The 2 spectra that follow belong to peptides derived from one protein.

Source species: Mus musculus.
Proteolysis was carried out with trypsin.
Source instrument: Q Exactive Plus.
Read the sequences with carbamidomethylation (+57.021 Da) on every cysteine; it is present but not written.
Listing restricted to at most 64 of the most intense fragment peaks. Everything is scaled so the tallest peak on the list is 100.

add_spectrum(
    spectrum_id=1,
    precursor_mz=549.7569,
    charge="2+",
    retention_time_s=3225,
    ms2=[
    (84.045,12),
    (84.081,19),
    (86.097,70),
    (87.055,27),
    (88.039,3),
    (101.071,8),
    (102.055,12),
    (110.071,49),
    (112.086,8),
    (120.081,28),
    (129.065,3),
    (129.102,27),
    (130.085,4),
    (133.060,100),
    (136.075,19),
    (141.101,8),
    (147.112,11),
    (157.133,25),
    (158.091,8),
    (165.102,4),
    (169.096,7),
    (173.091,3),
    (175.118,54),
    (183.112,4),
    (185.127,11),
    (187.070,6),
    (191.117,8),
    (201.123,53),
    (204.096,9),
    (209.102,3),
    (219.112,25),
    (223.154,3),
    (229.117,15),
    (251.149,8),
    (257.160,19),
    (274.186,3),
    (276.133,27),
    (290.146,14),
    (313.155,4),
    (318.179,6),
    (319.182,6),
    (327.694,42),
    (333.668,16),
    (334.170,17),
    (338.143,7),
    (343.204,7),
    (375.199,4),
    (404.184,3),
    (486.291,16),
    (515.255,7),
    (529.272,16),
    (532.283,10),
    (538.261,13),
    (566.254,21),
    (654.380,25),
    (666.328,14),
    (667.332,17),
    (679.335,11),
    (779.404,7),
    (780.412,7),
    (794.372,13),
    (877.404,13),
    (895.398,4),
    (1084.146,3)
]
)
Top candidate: DLEAHIDTAN
Match confidence: near certain
Also possible: none
Assignments: 133.060 y(1) | 204.096 y(2) | 229.117 b(2) | 566.254 b(5) | 679.335 b(6) | 794.372 b(7) | 895.398 b(8) | 187.070 y(2)-17 | 877.404 b(8)-18 | 88.039 a(1) | 201.123 a(2) | 538.261 a(5) | 338.143 internal EAH | 84.045 E-18 immonium | 86.097 L/I immonium | 87.055 N immonium | 102.055 E immonium | 110.071 H immonium

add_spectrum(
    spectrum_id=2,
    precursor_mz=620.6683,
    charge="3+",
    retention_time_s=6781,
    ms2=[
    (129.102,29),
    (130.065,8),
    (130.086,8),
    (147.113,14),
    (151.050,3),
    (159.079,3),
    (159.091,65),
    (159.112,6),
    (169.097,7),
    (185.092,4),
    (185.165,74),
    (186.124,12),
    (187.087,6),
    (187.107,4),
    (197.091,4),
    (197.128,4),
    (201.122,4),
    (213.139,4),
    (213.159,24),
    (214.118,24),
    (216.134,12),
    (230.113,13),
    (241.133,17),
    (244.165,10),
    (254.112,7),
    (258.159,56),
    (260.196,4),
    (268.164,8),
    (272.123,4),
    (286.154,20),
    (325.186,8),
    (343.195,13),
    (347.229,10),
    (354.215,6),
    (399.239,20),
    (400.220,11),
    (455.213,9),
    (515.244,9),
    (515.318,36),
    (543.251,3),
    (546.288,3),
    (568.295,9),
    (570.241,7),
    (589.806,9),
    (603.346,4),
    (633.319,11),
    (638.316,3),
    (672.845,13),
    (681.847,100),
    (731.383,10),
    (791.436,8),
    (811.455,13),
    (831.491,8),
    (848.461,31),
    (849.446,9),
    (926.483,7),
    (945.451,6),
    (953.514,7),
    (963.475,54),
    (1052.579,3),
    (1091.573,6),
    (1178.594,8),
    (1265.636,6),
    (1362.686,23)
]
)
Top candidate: LVWVPSSKN(deam)GFEPASLK
Match confidence: near certain
Also possible: none
Assignments: 147.113 y(1) | 260.196 y(2) | 347.229 y(3) | 515.318 y(5) | 258.159 y(5)(2+) | 791.436 y(7) | 848.461 y(8) | 963.475 y(9) | 1091.573 y(10) | 546.288 y(10)(2+) | 1178.594 y(11) | 589.806 y(11)(2+) | 1265.636 y(12) | 633.319 y(12)(2+) | 1362.686 y(13) | 681.847 y(13)(2+) | 731.383 y(14)(2+) | 213.159 b(2) | 399.239 b(3) | 129.102 y(1)-18 | 130.086 y(1)-17 | 201.122 y(4)-17(2+) | 672.845 y(13)-18(2+) | 185.165 a(2) | 169.097 internal PA | 185.092 internal PS | 197.128 internal VP | 216.134 internal SK | 254.112 internal PSS-18 | 272.123 internal PSS | 286.154 internal VW | 400.220 internal PSSK | 515.244 internal PSSKN(deam) | 159.091 W immonium

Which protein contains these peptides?
Myosin-9 (Myh9, Q8VDD5).